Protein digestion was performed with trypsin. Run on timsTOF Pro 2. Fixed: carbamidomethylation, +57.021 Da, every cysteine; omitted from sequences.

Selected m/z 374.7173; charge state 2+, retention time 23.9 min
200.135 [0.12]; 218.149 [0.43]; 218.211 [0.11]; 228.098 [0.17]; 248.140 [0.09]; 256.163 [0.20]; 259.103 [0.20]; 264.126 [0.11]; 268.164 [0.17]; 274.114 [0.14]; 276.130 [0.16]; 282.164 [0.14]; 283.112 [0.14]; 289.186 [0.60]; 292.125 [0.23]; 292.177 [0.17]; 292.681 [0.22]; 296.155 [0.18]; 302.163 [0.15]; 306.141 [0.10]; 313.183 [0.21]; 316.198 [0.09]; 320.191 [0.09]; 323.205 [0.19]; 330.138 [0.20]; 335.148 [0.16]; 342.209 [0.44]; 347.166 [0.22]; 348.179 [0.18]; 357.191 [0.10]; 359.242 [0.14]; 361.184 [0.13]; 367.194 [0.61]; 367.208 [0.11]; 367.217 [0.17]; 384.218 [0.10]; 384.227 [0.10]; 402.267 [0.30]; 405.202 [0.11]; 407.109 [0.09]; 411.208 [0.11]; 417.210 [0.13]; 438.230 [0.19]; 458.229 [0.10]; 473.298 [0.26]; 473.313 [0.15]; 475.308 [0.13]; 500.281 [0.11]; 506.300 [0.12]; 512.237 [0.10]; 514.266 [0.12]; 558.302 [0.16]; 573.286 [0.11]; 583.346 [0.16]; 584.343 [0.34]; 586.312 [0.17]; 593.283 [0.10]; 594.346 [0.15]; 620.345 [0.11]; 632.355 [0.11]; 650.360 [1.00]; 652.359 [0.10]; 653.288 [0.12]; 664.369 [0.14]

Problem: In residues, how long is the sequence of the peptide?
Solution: Residues: 7.

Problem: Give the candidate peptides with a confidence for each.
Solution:
1. FQAIAAK [95%]

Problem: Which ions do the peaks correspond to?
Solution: 218.149 y2 | 248.140 a2 | 256.163 AIA internal | 259.103 b2-NH3 | 276.130 b2 | 289.186 y3 | 313.183 QAI internal | 330.138 b3-NH3 | 347.166 b3 | 384.218 QAIA internal | 402.267 y4 | 473.313 y5 | 514.266 b5-NH3 | 584.343 y6-NH3

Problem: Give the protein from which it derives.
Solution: 6-phosphogluconate dehydrogenase, decarboxylating (Pgd, Q9DCD0), residues 157 to 163.

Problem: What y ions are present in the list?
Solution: y2, y3, y4 and y5.

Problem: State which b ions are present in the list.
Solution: b2 and b3.